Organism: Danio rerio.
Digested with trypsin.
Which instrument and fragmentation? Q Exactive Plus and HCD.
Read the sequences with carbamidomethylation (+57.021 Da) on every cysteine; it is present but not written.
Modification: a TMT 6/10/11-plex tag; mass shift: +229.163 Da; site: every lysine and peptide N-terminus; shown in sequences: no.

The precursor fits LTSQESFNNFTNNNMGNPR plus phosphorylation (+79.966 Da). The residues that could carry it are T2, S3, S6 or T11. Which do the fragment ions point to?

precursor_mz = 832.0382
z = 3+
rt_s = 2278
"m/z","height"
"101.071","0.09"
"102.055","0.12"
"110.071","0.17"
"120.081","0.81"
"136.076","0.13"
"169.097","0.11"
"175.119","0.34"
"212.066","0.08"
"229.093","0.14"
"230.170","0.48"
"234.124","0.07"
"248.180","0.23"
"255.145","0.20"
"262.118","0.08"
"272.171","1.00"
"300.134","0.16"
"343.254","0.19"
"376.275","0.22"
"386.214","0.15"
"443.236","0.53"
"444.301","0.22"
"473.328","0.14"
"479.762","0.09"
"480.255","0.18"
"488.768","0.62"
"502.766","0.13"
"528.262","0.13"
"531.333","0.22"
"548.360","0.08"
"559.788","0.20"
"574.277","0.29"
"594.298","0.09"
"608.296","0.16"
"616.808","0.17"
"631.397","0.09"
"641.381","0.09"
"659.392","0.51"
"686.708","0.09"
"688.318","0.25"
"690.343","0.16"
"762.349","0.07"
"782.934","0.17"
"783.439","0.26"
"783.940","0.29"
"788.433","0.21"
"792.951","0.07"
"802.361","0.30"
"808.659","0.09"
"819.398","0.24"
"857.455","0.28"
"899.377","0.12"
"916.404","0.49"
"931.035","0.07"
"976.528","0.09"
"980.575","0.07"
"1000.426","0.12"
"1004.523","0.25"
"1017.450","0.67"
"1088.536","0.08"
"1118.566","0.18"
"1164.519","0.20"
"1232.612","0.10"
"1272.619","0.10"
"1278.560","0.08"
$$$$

It sits on S6: LTSQES[Phospho]FNNFTNNNMGNPR. A fit to b3 at 531.333, b4 at 659.392 and b5 at 788.433 is obtained with S6 and not with S3. Supporting ion data: b2 at 444.301, b3 at 531.333 and b4 at 659.392. Fit: S6, not T2. S6, not T11, is consistent with y9 at 1017.450, y10 at 1164.519 and y11 at 1278.560.

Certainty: 99%
Fragment assignments: 101.07 = immonium Q, 102.06 = immonium E, 120.08 = immonium F, 175.12 = y1, 229.09 = int. NN, 230.17 = cleaved tag, 234.12 = int. FN-CO, 255.15 = y2-NH3, 262.12 = int. FN, 272.17 = y2, 343.25 = b1, 386.21 = y3, 443.24 = y4, 444.30 = b2, 531.33 = b3, 574.28 = y5, 631.40 = a4, 641.38 = b4-H2O, 659.39 = b4, 688.32 = y6, 788.43 = b5, 802.36 = y7, 857.46 = b6-H3PO4, 899.38 = y8-NH3, 916.40 = y8, 1000.43 = y9-NH3, 1004.52 = b7-H3PO4, 1017.45 = y9, 1118.57 = b8-H3PO4, 1164.52 = y10, 1232.61 = b9-H3PO4, 1278.56 = y11